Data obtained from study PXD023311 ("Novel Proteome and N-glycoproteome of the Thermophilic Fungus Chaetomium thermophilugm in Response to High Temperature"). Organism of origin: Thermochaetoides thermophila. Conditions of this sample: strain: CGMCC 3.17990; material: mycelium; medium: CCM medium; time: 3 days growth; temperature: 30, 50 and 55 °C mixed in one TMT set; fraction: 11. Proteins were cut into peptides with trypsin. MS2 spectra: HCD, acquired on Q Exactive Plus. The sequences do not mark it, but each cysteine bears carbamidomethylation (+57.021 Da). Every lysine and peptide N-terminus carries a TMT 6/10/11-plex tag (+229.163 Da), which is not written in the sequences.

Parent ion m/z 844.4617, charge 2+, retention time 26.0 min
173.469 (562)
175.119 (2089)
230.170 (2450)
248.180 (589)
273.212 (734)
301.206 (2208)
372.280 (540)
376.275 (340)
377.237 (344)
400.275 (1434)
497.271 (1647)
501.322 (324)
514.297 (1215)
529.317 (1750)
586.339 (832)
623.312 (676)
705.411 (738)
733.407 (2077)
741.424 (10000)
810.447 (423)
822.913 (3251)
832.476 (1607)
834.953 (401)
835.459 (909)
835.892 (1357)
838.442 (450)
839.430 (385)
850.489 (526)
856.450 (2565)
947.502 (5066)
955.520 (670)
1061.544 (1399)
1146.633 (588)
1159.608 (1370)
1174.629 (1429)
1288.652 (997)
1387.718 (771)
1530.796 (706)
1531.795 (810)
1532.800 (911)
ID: AVEGFVN[Deamidated]GGIPLER (confidence 99%)
Modified residues: deamidation on N7
Bonds covered: 10 of 13
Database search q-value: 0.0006
Observed mass: 1686.909 Da
Order not fixed by the main ion series: P11-E13
Peak assignments: 741.424 -> y7 | 947.502 -> b7 | 856.450 -> y8 | 230.170 -> intact tag | 301.206 -> b1 | 175.119 -> y1 | 733.407 -> b5 | 529.317 -> b3 | 497.271 -> y4-17 | 832.476 -> b6 | 400.275 -> b2 | 1174.629 -> b10 | 1061.544 -> b9 | 1159.608 -> y11 | 514.297 -> y4 | 1288.652 -> y12 | 835.459 -> precursor-18(2+) | 586.339 -> b4 | 1387.718 -> y13 | 705.411 -> a5 | 273.212 -> a1 | 955.520 -> y9 | 1146.633 -> a10 | 372.280 -> a2 | 838.442 -> y8-18 | 839.430 -> y8-17 | 501.322 -> a3